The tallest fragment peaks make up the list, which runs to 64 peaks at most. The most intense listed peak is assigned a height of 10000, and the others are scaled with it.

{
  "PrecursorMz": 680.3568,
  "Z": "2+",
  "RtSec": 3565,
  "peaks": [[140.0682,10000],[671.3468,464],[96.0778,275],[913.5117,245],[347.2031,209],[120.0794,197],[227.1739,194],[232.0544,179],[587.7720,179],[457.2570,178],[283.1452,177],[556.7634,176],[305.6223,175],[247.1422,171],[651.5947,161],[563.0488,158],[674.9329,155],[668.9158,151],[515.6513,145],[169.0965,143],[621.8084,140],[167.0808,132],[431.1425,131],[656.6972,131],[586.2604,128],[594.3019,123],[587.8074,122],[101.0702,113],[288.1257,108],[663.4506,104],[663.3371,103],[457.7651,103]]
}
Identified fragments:
  347.2031 y3
  913.5117 y8
  457.2570 y8²⁺
  587.8074 y10²⁺
  101.0702 a1
  671.3468 parent-H2O²⁺
  120.0794 Imm-F
Putative peptide: QGFNPNLIETAR (0.90)
Chemical formula: C59H94N18O19; Monoisotopic mass: 1358.6943 Da; Precursor mass error: +3.5 ppm; Bonds covered: 3 of 11; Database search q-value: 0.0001; Neutral mass: 1358.699 Da; Residues whose order the peaks leave open: Q1-G2, F3-N4, P5-E9, T10-R12

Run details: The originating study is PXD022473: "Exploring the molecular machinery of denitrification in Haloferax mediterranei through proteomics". The analysed material came from Haloferax mediterranei ATCC 33500. Sample details: strain: R-4 (ATCC 33500); material: membrane fraction (detergent micelles); genotype: wild type; treatment: anaerobic with 50 mM nitrate (denitrifying); time: 6 days anaerobic incubation; medium: 20% salt water with 0.5% yeast extract; extract: Triton X-100 solubilised membrane proteins; method: reversed-phase peptide LC, positive ESI QTOF, Auto MS/MS. The protease here was trypsin. Which fragmentation method? CID.